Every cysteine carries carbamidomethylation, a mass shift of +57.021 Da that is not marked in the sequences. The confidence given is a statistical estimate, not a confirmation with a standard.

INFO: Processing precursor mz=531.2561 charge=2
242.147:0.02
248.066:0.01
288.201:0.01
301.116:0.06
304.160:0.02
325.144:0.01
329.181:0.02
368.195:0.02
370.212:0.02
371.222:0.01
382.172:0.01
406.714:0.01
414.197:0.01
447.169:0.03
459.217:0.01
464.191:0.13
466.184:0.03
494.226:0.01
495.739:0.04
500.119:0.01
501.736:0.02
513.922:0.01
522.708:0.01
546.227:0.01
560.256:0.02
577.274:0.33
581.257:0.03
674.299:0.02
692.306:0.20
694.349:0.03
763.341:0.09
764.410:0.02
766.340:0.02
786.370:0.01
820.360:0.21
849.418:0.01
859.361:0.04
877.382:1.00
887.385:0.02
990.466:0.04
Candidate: ALGGADLCER (secure)
Mods: only the fixed ones
Formula: C42H72N14O16S
Mass error: +0.5 ppm
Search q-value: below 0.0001
Organism: Caulobacter vibrioides
Fragment assignments:
304.160 → y2
464.191 → y3
577.274 → y4
692.306 → y5
763.341 → y6
382.172 → y6^2
820.360 → y7
877.382 → y8
990.466 → y9
495.739 → y9^2
242.147 → b3
370.212 → b5
887.385 → b9
447.169 → y3-NH3
560.256 → y4-NH3
674.299 → y5-H2O
859.361 → y8-H2O
301.116 → GGAD internal

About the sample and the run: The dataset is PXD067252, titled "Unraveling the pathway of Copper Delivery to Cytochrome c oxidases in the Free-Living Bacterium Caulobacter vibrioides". The sample material stems from Caulobacter vibrioides NA1000. Experimental condition: strain: NA1000; material: whole cells. Proteins were subjected to digestion with trypsin. Measurements were performed with timsTOF Pro as the instrument.